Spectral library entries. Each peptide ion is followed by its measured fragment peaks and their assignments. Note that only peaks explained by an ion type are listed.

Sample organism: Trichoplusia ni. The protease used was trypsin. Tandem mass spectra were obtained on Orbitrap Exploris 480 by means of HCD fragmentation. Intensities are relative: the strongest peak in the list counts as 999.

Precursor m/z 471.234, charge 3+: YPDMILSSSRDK
129.102	59	y1-H2O
130.086	36	y1-NH3
136.076	999	Imm-Y
147.113	48	y1
185.092	58	int(PD-CO)
213.087	278	int(PD)
217.137	48	int(MI-CO)
219.080	62	int(DM-CO)
233.128	50	a2
245.131	34	int(MI)
247.074	114	int(DM)
261.123	25	b2
296.657	26	y5²⁺
340.172	59	y6²⁺
344.127	296	int(PDM)
360.159	59	int(DMI)
376.150	60	b3
396.714	37	y7²⁺
416.879	124	y11³⁺
453.254	31	y8²⁺
457.211	148	int(PDMI)
479.197	33	a4
505.272	60	y4
507.190	62	b4
518.775	49	y9²⁺
570.296	25	int(PDMIL)
574.296	19	y5-H2O
576.290	92	y10²⁺
592.307	214	y5
615.809	19	y11-H2O²⁺
620.274	71	b5
624.816	112	y11²⁺
661.326	36	y6-H2O
662.314	39	y6-NH3
679.337	594	y6
774.411	41	y7-H2O
775.397	28	y7-NH3
792.421	431	y7
905.505	118	y8
1036.544	76	y9
1151.573	70	y10
ID confidence: 99%

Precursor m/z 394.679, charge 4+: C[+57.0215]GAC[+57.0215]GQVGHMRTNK
129.066	165	int(GA)
129.102	523	y1-H2O
130.086	242	y1-NH3
133.043	552	a1
147.113	246	y1
167.093	180	int(GH-CO)
186.087	210	int(GQ)
190.064	86	a2
195.088	318	int(GH)
218.060	344	b2
289.097	649	b3
294.158	74	int(VGH)
346.118	86	int(C[+57.0215]GQ)
384.700	96	y6-H2O²⁺
385.193	163	y6-NH3²⁺
413.211	95	y7-H2O²⁺
413.704	157	y7-NH3²⁺
421.133	113	a4
422.216	999	y7²⁺
429.874	81	y11³⁺
449.127	194	b4
471.750	567	y8²⁺
501.283	73	y4-NH3
506.150	122	b5
518.307	135	y4
527.267	487	y9-NH3²⁺
555.776	209	y10-NH3²⁺
564.293	131	y10²⁺
632.321	160	y5-NH3
634.208	76	b6
635.795	101	y11-NH3²⁺
644.305	156	y11²⁺
649.345	613	y5
843.425	245	y7
ID confidence: 99%

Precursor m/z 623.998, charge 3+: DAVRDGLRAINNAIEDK
129.102	544	y1-H2O
130.086	472	y1-NH3
147.113	596	y1
244.129	87	y2-H2O
262.139	709	y2
270.192	189	int(LR)
373.171	217	y3-H2O
391.182	142	y3
442.241	104	b4
557.268	199	b5
585.655	199	y16³⁺
591.324	227	b11²⁺
617.993	122	parent-H2O³⁺
618.323	173	parent-NH3³⁺
639.832	79	b12-NH3²⁺
648.344	584	b12²⁺
657.362	99	y12²⁺
675.349	78	b13-NH3²⁺
683.862	800	b13²⁺
740.405	517	b14²⁺
784.411	80	y14-NH3²⁺
804.927	999	b15²⁺
862.440	822	b16²⁺
ID confidence: 99%

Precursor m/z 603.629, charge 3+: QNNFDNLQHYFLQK
120.081	675	Imm-F
129.102	858	y1-H2O
130.086	432	y1-NH3
136.076	999	Imm-Y
147.113	662	y1
225.098	173	b2-H2O
226.082	465	b2-NH3
230.077	143	int(DN)
242.150	124	int(LQ)
243.108	105	b2
257.160	202	y2-H2O
258.145	390	y2-NH3
275.171	211	y2
340.125	338	b3-NH3
388.255	194	y3
418.226	181	y6²⁺
473.746	91	y7-NH3²⁺
535.324	258	y4
547.245	226	b9-H2O²⁺
561.281	96	int(HYFL)
595.818	247	y9²⁺
597.626	95	parent-H2O³⁺
601.237	127	b5-H2O
628.775	261	b10-H2O²⁺
644.819	113	y10-NH3²⁺
653.333	189	y10²⁺
698.388	372	y5
702.309	145	b11-H2O²⁺
715.278	259	b6-H2O
828.363	92	b7-H2O
835.445	447	y6
946.478	173	y7-NH3
956.420	208	b8-H2O
963.504	186	y7
ID confidence: 99%